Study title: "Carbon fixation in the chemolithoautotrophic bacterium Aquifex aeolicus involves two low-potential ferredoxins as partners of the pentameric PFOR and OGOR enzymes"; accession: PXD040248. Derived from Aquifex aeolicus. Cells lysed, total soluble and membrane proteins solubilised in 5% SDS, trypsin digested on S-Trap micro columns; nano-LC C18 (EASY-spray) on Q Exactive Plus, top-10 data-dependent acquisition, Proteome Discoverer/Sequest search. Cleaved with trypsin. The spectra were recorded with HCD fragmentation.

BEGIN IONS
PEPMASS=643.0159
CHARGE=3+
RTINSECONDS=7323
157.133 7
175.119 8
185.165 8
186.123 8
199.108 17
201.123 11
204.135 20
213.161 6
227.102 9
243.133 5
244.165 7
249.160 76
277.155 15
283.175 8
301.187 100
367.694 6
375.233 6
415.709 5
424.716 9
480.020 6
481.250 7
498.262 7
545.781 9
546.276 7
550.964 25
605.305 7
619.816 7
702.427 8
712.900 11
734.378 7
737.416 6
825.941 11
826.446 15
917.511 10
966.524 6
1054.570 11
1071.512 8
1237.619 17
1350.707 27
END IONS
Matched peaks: y2 +GK 204.14; y3 +P 301.19; y8 917.51; y9 +H 1054.57; y13²⁺ 712.90; y15²⁺ +PE 825.94; y15³⁺ 550.96; b2 +YI 277.16; y2-H2O 186.12; y3-H2O 283.18; a2 249.16; internal IV-CO 185.17; internal PE-CO 199.11; internal IV 213.16; internal PE 227.10; internal IE 243.13; y15²⁺ iso1 826.45
Call: YIPEGTIVHNIEFIPGK, 90%
Modified residues: none; Elemental formula: C91H139N21O25; Calculated mass: 1926.0251 Da; Precursor mass error: +0.4 ppm; Intensity explained: 65%; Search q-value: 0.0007; From protein: Large ribosomal subunit protein uL2 (rplB, O66434); Position in protein: 159-175; Taxon: Aquifex aeolicus; Observed mass: 1926.026 Da; Order not fixed by the main ion series: Y1-I2, P3-E4, G5-V8, N10-I14, G16-K17